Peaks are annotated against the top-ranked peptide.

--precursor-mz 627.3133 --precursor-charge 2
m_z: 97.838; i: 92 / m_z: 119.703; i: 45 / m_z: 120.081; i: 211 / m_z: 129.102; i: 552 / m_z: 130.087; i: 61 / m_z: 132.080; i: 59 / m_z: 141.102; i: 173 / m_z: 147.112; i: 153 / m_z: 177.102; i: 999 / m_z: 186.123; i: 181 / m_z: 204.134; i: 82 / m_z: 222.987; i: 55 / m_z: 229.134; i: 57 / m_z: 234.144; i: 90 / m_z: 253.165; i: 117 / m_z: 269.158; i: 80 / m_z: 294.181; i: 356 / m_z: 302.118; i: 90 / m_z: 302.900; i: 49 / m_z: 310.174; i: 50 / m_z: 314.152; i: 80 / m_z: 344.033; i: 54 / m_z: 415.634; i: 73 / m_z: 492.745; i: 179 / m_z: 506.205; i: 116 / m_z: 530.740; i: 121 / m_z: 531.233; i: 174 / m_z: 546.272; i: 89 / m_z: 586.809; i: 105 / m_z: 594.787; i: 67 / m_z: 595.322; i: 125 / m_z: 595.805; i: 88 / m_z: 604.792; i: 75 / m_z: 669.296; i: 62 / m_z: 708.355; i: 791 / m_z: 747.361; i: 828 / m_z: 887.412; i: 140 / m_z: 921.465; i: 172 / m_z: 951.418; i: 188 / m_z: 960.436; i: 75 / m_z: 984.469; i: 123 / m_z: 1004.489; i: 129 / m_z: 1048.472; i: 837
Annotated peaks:
y1	147.112
y2	294.181
y6	708.355
y8	921.465
b1	186.123
b4	546.272
b8	960.436
y1-H2O	129.102
y1-NH3	130.087
b2-CH4SO	269.158
immonium F	120.081
Peptide candidates: {"[Carbamidomethyl]-KM[Oxidation]NVPTTDFK": 0.45, "K[Carbamidomethyl]M[Oxidation]NVPTTDFK": 0.40}
Positional isomers that this scan does not fully resolve.
Protein match: DUF541 domain-containing protein (SAMN05444388_11433, A0A1M6XYU0) | Location: 75-84 | Organism: Flavobacterium johnsoniae | Measured neutral mass: 1252.612 Da

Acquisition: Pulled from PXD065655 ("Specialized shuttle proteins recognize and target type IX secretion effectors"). Material from Flavobacterium johnsoniae was analysed. The study asks which PorP/SprF-like shuttle proteins recognize Type B C-terminal domains (CTDs) of type IX secretion substrates in Flavobacterium johnsoniae. Strains producing sfGFP fused to various CTDs, or periplasmic sfGFP as a control, were cross-linked and anti-GFP pull-downs were analysed by label-free quantitative proteomics, with three biological replicates each injected three times. Cells cross-linked with DSSO, lysed in DDM, anti-GFP agarose pull-down, short SDS-PAGE stacking, in-gel trypsin digest; nanoLC C18 50 cm, Q Exactive Plus, data-dependent top-10 HCD, label-free quantification. Sample details: strain: CJ1827 (streptomycin-resistant derivative of ATCC 17061); material: cell lysate; medium: Casitone Yeast Extract (CYE); extract: anti-GFP co-immunoprecipitation after DSSO cross-linking. Protease for the digest: trypsin. MS used: Q Exactive Plus. Fragments with a clear isotope pattern were recalculated as singly charged ions.